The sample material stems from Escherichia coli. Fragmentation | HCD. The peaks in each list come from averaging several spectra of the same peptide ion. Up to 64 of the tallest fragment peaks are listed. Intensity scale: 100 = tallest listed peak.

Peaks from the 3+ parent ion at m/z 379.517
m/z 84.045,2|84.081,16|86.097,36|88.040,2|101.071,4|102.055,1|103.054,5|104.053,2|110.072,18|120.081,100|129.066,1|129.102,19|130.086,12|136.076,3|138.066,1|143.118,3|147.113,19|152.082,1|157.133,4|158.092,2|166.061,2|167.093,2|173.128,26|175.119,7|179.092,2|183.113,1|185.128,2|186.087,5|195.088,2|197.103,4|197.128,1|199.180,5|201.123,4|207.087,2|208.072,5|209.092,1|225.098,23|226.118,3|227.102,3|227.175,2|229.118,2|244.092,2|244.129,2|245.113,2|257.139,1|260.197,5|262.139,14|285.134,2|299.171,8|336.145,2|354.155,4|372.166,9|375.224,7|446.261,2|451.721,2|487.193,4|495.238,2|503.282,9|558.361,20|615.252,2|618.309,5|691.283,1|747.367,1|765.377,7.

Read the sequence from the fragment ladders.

The neutral mass calculated from the precursor m/z 379.517 and charge 3+ is 1135.529 Da.

Reading the y ions from the C-terminus, with water plus a proton (19.018) as the start:
y1 147.113: +128.095 = K
y2 262.139: +115.026 = D
y3 375.224: +113.085 = L/I
y4 446.261: +71.037 = A
y5 503.282: +57.021 = G
y6 618.309: +115.027 = maybe D
y7 765.377: +147.068 = F
Last y ion to whole peptide (MH+): 371.16 = an open gap

Starting from a proton (1.007), the b series reads from the N-terminus:
b 372.166: +371.159 = an open gap
b 691.283: +319.117 = an open gap

Result: {371.159}F{115.027}GALDK, incomplete where a mass is shown. L = Leu or Ile.

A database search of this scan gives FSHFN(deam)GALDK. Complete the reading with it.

FSH weighs 371.159, for the gap of 371.159.
N(deam) weighs 115.027, for the gap of 115.027.
Total: 1135.530 Da calculated, 1135.529 Da from the precursor.

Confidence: 0.99
Fragment assignments: imm. F = 120.081, imm. L/I = 86.097, SH internal = 225.098, y1-H2O = 129.102, y1 = 147.113, imm. H = 110.072, imm. K-NH3 = 84.081, y2 = 262.139, y1-NH3 = 130.086, y5 = 503.282, b3 = 372.166, y7 = 765.377, y3 = 375.224, y6 = 618.309, AL-CO internal = 157.133, SH-CO internal = 197.103, b3-H2O = 354.155, LD-CO internal = 201.123, GA-CO internal = 101.071, SHFN(deam) internal = 487.193, y8++ = 451.721, N(deam)GA internal = 244.092, y4 = 446.261, y9++ = 495.238, y2-H2O = 244.129, HF internal = 285.134, AL internal = 185.128, SH-H2O internal = 207.087, imm. D = 88.040, LD internal = 229.118, y2-NH3 = 245.113, GA internal = 129.066, HF-CO internal = 257.139, y7-H2O = 747.367, b6 = 691.283